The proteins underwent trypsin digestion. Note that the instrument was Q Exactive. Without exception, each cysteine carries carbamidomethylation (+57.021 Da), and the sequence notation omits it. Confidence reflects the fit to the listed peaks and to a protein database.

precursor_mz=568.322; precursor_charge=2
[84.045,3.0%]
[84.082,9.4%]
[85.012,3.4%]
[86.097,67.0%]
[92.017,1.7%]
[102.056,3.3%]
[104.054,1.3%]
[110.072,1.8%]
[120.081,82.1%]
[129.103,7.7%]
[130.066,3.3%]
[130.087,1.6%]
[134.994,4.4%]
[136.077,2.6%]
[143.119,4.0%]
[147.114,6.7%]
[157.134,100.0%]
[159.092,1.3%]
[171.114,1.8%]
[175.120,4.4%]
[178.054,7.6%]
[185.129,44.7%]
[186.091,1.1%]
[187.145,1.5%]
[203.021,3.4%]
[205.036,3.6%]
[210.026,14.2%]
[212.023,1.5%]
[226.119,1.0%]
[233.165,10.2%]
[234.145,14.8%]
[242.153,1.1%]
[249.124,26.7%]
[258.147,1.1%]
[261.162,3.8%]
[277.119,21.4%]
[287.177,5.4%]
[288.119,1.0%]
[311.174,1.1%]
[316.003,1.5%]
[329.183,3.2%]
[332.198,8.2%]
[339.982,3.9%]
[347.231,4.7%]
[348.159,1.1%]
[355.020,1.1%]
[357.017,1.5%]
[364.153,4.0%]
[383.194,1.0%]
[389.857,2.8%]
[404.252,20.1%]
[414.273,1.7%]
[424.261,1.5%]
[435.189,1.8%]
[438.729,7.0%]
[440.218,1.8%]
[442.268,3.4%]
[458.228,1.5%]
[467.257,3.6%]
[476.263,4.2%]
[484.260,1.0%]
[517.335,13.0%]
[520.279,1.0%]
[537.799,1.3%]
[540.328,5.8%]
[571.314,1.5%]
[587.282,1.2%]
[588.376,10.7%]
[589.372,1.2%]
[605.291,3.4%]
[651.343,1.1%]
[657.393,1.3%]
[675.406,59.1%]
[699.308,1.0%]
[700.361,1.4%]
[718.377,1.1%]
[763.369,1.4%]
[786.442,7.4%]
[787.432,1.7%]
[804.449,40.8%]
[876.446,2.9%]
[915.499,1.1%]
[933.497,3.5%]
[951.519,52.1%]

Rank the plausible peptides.
ALFESALGLSK, 99%

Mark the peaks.
84.045 [E-H2O immonium], 84.082 [K-NH3 immonium], 86.097 [L/I immonium], 102.056 [E immonium], 120.081 [F immonium], 129.103 [y(1)-H2O], 130.087 [y(1)-NH3], 143.119 [internal LG-CO], 147.114 [y(1)], 157.134 [a(2)], 171.114 [internal LG], 185.129 [b(2)], 233.165 [internal LF-CO], 234.145 [y(2)], 242.153 [internal ALG], 249.124 [internal FE-CO], 258.147 [internal GLS], 261.162 [internal LF], 277.119 [internal FE], 288.119 [internal ESA], 329.183 [internal SALG], 332.198 [b(3)], 347.231 [y(3)], 364.153 [internal FES], 404.252 [y(4)], 435.189 [internal FESA], 467.257 [y(9)-H2O²⁺], 476.263 [y(9)²⁺], 517.335 [y(5)], 588.376 [y(6)], 657.393 [y(7)-H2O], 675.406 [y(7)], 786.442 [y(8)-H2O], 804.449 [y(8)], 951.519 [y(9)]